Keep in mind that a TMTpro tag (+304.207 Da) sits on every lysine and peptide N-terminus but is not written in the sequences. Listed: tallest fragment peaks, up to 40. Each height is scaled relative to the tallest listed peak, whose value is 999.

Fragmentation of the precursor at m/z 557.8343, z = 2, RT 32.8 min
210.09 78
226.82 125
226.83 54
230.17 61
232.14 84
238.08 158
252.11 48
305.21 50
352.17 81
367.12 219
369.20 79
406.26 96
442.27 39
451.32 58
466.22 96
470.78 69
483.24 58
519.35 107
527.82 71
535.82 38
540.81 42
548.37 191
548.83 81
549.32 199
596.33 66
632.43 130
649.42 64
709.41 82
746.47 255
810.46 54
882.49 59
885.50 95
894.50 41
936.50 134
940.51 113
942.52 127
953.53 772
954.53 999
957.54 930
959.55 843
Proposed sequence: TLINHGR (0.99)
Modifications: only the fixed ones
Error: -3.5 ppm
Backbone bonds with an ion: 6 of 6
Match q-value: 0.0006
From protein: DegT/DnrJ/EryC1/StrS family protein (Bd2251, Q6MKX5)
Protein's organism: Bdellovibrio bacteriovorus
Assigned peaks:
ion	m/z
y2	232.14
whole tag	305.21
y3-NH3	352.17
y3	369.20
b1	406.26
b5++	442.27
y4-NH3	466.22
b6++	470.78
y4	483.24
b2	519.35
p-H2O++	548.83
p-NH3++	549.32
y5	596.33
b3	632.43
y6	709.41
b4	746.47

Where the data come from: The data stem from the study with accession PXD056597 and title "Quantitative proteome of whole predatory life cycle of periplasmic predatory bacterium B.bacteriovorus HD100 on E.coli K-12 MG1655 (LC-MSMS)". The biological source of the sample is Bdellovibrio bacteriovorus HD100. Sample details: strain: HD100 and K-12 MG1655; material: cell pellet; genotype: wild type; medium: Ca/HEPES buffer. Protein cleavage by trypsin. The mass spectrometer was Orbitrap Fusion Lumos.